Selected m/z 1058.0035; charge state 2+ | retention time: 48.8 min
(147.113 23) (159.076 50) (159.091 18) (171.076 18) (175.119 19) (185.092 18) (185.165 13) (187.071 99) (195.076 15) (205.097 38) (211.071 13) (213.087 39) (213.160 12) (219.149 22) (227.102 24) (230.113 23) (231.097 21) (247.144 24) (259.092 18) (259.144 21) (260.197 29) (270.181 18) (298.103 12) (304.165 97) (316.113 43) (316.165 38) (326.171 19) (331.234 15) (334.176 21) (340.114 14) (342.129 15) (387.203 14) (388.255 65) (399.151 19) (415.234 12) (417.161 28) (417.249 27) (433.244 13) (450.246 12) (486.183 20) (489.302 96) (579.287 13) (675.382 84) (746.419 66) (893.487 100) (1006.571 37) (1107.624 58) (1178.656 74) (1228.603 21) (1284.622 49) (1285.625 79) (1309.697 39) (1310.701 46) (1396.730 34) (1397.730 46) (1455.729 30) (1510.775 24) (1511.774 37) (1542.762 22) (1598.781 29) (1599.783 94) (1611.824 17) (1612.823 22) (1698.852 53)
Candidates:
#1 GEETSTNSMATIFAWTGALK, 0.99
Modifications: none; Chemical formula: C92H143N23O32S; Calculated mass: 2113.9990 Da; Error: -3.1 ppm; Backbone bonds with an ion: 18 of 19; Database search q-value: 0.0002; Protein: Isocitrate dehydrogenase [NADP] (Cthe_0285, A3DC45); Protein's organism: Acetivibrio thermocellus; Neutral mass: 2113.992 Da; Residues whose order the peaks leave open: G1-E2
Labelled peaks:
m/z 147.113: y_1
m/z 159.076: a_2
m/z 159.091: Imm-W
m/z 187.071: b_2
m/z 213.087: ET-18 internal
m/z 230.113: TGA internal
m/z 231.097: ET internal
m/z 259.092: EE internal
m/z 260.197: y_2
m/z 298.103: b_3-18
m/z 316.113: b_3
m/z 331.234: y_3
m/z 388.255: y_4
m/z 399.151: b_4-18
m/z 417.161: b_4
m/z 433.244: ATIF internal
m/z 486.183: b_5-18
m/z 489.302: y_5
m/z 675.382: y_6
m/z 746.419: y_7
m/z 893.487: y_8
m/z 1006.571: y_9
m/z 1107.624: y_10
m/z 1178.656: y_11
m/z 1309.697: y_12
m/z 1310.701: y_12 iso1
m/z 1396.730: y_13
m/z 1397.730: y_13 iso1
m/z 1510.775: y_14
m/z 1511.774: y_14 iso1
m/z 1611.824: y_15
m/z 1612.823: y_15 iso1
m/z 1698.852: y_16
Likely co-fragmented peptide: FGVIVGSGIGGITTFEEQFR, 2+, precursor 1057.55. Ions: y_1 175.119, b_2 205.097, b_3 304.165, b_4 417.249, y_3 450.246, y_4 579.287, y_11 1284.622, y_15 1598.781

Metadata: Experimental condition: organism: SEM1b microbial consortium (Ruminiclostridium thermocellum, Coprothermobacter proteolyticus, Methanothermobacter thermautotrophicus and others); material: cells from culture; medium: spruce cellulose medium; time: 18 h. The enzyme used for digestion was trypsin. How were the spectra acquired? On Q Exactive, using HCD.